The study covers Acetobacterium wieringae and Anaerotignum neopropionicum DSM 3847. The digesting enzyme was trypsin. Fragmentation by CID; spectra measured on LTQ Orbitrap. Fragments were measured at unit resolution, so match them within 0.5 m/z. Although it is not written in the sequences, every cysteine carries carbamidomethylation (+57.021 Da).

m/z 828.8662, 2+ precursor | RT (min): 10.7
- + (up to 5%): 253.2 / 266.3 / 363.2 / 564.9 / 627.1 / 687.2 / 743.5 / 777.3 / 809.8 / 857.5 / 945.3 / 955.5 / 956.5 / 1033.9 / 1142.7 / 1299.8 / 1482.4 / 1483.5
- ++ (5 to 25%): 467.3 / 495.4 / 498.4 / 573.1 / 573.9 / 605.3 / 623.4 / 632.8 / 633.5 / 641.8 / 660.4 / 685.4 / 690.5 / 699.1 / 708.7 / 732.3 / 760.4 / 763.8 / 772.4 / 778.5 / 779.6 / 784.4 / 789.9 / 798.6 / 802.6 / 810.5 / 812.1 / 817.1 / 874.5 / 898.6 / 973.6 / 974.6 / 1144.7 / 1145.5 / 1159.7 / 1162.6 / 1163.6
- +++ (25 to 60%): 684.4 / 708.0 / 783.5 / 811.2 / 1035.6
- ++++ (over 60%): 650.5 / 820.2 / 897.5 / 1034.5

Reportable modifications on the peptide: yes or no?
No, none.

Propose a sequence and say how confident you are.
IEDHQHNVGECYR (near certain, 99%)

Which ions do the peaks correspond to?
a4 = 467.3, b4 = 495.4, y3 = 498.4, b5-H2O = 605.3, b5 = 623.4, y10 2+ = 650.5, b11 2+ = 660.4, y5 = 684.4, y5 13C = 685.4, y11-H2O 2+ = 699.1, y11 2+ = 708.0, b6-NH3 = 743.5, b6 = 760.4, y12 2+ = 772.4, y6 = 783.5, y6 13C = 784.4, precursor-H2O 2+ = 820.2, b7-NH3 = 857.5, b7 = 874.5, y7 = 897.5, y7 13C = 898.6, b8-H2O = 955.5, b8-NH3 = 956.5, b8 = 973.6, b8 13C = 974.6, y8 = 1034.5, y8 13C = 1035.6, b10-NH3 = 1142.7, y9-H2O = 1144.7, b10 = 1159.7, y9 = 1162.6, y9 13C = 1163.6